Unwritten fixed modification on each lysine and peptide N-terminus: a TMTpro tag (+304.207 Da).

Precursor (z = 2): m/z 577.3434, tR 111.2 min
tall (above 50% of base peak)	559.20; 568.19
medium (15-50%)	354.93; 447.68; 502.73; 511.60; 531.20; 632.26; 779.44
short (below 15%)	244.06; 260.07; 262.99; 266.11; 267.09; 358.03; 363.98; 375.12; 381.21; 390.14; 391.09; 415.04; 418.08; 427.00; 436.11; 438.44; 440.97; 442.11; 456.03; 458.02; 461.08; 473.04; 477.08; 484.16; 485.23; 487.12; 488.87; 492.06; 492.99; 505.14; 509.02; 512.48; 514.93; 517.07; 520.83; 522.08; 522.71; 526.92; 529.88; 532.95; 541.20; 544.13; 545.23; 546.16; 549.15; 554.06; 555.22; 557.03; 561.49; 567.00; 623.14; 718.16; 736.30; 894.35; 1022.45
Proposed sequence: ILTFDQL, probability 99%
Modified residues: only the fixed ones; Elemental formula: C48[13C]7H89N9[15N]2O15; Calculated monoisotopic mass: 1152.6715 Da; Mass error: +0.6 ppm; Species: Homo sapiens; Precursor neutral mass: 1152.672 Da; Termini: one end was not made by the enzyme
Annotated peaks:
y2	260.07
y3	375.12
y5	623.14
y6	736.30
b1	418.08
b2	531.20
b3	632.26
b4	779.44
b5	894.35
b6	1022.45
y3-NH3	358.03
y4-NH3	505.14
y6-H2O	718.16
a1	390.14
prec-H2O++	568.19

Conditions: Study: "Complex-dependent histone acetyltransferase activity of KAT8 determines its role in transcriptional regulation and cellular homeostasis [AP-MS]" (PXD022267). The sample originates from Homo sapiens. Sample details: strain: THP-1; material: cells, anti-FLAG immunoprecipitate; treatment: anti-FLAG pull-down; mixed bait: parental, FLAG-KANSL2, FLAG-KANSL3, FLAG-KAT8. For digestion, trypsin was used. Instrument = Orbitrap Fusion Lumos; fragmentation = CID. Expect fragment mass errors of up to 0.5 m/z.